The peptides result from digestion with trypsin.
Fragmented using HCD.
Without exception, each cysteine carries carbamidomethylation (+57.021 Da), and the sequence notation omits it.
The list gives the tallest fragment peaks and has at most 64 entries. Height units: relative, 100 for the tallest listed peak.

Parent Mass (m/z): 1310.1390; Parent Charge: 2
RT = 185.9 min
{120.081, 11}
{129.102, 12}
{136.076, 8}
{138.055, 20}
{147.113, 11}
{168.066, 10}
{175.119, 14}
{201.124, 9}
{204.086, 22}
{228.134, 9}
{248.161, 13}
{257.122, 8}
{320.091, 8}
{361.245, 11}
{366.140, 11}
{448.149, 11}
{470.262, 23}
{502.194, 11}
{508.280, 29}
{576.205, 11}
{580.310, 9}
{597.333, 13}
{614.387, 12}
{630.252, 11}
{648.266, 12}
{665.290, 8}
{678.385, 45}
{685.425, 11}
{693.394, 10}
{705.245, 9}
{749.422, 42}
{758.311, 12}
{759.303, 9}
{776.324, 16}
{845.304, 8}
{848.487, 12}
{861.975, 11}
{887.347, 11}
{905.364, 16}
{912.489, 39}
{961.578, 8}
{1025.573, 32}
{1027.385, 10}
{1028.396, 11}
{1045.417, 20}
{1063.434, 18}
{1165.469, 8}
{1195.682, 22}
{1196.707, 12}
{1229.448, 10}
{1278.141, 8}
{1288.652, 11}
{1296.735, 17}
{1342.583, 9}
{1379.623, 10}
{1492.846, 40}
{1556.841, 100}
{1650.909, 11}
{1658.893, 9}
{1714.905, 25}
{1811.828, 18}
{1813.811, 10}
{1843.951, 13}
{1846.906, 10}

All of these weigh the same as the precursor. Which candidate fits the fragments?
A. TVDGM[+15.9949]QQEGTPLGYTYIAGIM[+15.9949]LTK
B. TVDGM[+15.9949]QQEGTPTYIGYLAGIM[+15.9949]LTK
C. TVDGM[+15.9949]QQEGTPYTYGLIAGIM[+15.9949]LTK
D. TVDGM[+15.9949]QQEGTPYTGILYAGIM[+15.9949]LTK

D
Count the b and y ions that match: 15 for A, 16 for B, 16 for C and 18 for D.

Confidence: near certain
Peaks accounted for: 129.102 = y1-H2O | 136.076 = imm. Y | 147.113 = y1 | 201.124 = b2 | 248.161 = y2 | 257.122 = int. QQ | 320.091 = int. DGM[+15.9949] | 361.245 = y3 | 448.149 = int. DGM[+15.9949]Q | 502.194 = b5-H2O | 508.280 = y4 | 614.387 = y6-CH4SO | 630.252 = b6-H2O | 648.266 = b6 | 678.385 = y6 | 685.425 = y7-CH4SO | 749.422 = y7 | 758.311 = b7-H2O | 759.303 = b7-NH3 | 776.324 = b7 | 848.487 = y8-CH4SO | 905.364 = b8 | 912.489 = y8 | 961.578 = y9-CH4SO | 1025.573 = y9 | 1045.417 = b10-H2O | 1063.434 = b10 | 1195.682 = y11 | 1278.141 = precursor-CH4SO^2+ | 1296.735 = y12 | 1492.846 = y14-CH4SO | 1556.841 = y14 | 1650.909 = y16-CH4SO | 1714.905 = y16 | 1843.951 = y17